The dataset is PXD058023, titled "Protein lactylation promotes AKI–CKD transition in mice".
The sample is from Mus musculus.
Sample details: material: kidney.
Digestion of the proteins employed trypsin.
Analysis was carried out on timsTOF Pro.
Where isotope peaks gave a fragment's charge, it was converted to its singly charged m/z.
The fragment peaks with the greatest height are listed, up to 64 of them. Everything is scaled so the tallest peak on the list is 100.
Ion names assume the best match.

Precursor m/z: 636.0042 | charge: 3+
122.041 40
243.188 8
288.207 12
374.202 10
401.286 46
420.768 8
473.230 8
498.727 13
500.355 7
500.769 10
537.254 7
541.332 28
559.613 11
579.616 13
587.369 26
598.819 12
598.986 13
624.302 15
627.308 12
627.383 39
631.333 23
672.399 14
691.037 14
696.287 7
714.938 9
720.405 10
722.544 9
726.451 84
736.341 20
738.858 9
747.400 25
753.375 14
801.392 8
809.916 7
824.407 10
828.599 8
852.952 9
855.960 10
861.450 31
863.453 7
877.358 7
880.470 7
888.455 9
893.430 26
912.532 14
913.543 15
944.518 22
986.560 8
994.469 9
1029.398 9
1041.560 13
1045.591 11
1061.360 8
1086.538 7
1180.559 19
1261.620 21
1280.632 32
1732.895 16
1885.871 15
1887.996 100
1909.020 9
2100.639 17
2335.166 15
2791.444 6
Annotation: y2+ 288.21, y5++ 374.20, y3+ 401.29, y7-NH3++ 473.23, y4+ 587.37, b6+ 627.38, b7+ 726.45, y5+ 747.40, b12++ 753.38, b13-NH3++ 801.39, b13++ 809.92, y13-NH3++ 824.41, y6+ 861.45, b8+ 944.52, y8+ 1180.56, y9-H2O+ 1261.62
Suggested sequence: KLQSGLVW(diox)TNC(cam)WLIR
Match confidence: 0.40
Could also be: anything else [0.60]